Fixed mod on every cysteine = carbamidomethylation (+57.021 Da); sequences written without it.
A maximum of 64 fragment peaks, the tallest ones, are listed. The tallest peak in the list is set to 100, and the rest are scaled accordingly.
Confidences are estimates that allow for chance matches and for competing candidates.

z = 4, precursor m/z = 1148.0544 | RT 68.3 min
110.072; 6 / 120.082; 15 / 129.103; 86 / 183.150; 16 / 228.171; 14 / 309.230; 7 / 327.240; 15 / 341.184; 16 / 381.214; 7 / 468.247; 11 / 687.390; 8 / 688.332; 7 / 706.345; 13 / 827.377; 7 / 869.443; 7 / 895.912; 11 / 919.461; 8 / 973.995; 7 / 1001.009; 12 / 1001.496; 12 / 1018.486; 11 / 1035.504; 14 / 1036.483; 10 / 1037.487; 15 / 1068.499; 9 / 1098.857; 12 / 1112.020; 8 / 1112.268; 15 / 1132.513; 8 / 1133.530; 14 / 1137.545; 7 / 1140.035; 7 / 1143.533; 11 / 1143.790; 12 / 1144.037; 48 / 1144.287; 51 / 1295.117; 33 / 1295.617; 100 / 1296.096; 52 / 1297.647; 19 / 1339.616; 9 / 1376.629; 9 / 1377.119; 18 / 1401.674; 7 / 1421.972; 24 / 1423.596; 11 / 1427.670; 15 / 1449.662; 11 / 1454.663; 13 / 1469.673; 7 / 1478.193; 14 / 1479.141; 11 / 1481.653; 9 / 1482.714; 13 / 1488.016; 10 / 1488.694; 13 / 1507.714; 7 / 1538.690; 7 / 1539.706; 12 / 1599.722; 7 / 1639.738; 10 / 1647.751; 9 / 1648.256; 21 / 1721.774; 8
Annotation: y3 at 381.21; y4 at 468.25; y6 at 688.33; y9 at 1036.48; y13 at 1481.65; y14 at 1538.69; y20++ at 1132.51; y23++ at 1295.12; y24++ at 1376.63; y29++ at 1647.75; y29+++ at 1098.86; y38+++ at 1454.66; b2 at 228.17; b3 at 327.24; b6 at 687.39; b9 at 1035.50; b13 at 1507.71; b16++ at 919.46; b17++ at 1001.01; y1-H2O at 129.10; b3-H2O at 309.23; b9-NH3 at 1018.49; p-H2O++++ at 1143.53; p-NH3++++ at 1143.79; internal-PDK at 341.18; internal-PDKTTY at 706.35; imm. H at 110.07; imm. F at 120.08; p-NH3++++ M+1 at 1144.04; p-NH3++++ M+2 at 1144.29; y23++ M+1 at 1295.62; y14 M+1 at 1539.71; y29++ M+1 at 1648.26
Interpretation: KVVSCLSTCIFPDKTTYPIDETMIHNGPPHNSNFGYSYAK, strong
Bonds covered: 15 of 39 | Protein: GDP-L-fucose synthase (GFUS, Q13630) | Protein positions: 108-147 | Species: Homo sapiens | Neutral mass: 4588.188 Da

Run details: The sample originates from Homo sapiens. Experimental condition: extract: whole proteome; method: triplex SILAC (light/medium/heavy), basic reversed-phase fractionation, Q Exactive; silac mix: light DMSO, medium lenalidomide 1 uM, heavy lenalidomide 10 uM; fraction: 20. Cleaved with trypsin. Fragmentation | HCD.